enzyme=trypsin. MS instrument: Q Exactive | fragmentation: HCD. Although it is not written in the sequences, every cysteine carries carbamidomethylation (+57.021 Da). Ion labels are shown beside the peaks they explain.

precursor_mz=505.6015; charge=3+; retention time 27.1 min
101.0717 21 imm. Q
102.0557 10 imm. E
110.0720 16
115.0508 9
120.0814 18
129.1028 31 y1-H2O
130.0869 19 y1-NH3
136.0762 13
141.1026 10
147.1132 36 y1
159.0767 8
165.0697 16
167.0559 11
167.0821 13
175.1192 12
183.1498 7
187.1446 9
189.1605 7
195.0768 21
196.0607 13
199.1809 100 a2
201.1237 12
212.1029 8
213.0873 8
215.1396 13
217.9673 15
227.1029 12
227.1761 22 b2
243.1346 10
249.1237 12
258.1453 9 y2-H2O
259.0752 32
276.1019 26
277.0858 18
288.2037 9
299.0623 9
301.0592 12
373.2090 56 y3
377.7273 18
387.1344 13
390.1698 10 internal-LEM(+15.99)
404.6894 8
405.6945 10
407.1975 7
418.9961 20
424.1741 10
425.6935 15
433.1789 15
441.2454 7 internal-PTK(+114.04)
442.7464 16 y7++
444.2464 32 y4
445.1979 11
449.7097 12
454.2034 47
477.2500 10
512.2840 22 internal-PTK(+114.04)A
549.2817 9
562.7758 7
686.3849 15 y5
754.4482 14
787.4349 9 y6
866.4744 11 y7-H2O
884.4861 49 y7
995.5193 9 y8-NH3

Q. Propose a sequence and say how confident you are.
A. LLEM(+15.99)QPTK(+114.04)APEK
Certainty: very high, 99%

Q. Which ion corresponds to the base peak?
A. Assignment for m/z 199.1809: a2, i.e. the first 2 residues (LL), charge 1+, minus CO.